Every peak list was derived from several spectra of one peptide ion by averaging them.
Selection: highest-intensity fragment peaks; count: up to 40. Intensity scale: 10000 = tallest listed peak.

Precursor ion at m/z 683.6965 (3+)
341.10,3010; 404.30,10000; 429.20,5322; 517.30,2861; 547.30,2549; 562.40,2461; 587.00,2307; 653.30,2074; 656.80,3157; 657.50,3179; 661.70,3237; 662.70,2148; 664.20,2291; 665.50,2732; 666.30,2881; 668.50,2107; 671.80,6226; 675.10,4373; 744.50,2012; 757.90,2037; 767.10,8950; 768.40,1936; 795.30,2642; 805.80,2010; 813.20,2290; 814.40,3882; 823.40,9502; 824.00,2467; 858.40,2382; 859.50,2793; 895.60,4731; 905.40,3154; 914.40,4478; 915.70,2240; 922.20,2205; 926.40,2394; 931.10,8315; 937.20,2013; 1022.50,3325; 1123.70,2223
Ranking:
1. STAPDVEIITYDNLLSLGK (99%)
PTMs: none; Chemical formula: C91H149N21O32; Calculated mass: 2048.0678 Da; Cleavages seen: 8 of 18; Protein: Long-chain-fatty-acid--CoA ligase 2 (lcf2, Q9P7D7); Residues: 215-233; Stretches of unproven order: S1-T2, P4-I9, N13-L14, S16-K19
Ions assigned:
404.30,y4
517.30,y5
744.50,y7
859.50,y8
1022.50,y9
1123.70,y10
562.40,y10++
895.60,y16++
931.10,y17++
926.40,b9
653.30,b12++
767.10,b14++
823.40,b15++
922.20,y17-H2O++
795.30,b8-H2O
587.00,b11-H2O++
757.90,b14-H2O++
814.40,b15-H2O++
914.40,b17-H2O++

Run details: Taxonomy: Schizosaccharomyces pombe. Precursor fragmentation: CID. Fragments were measured at unit resolution, so match them within 0.5 m/z.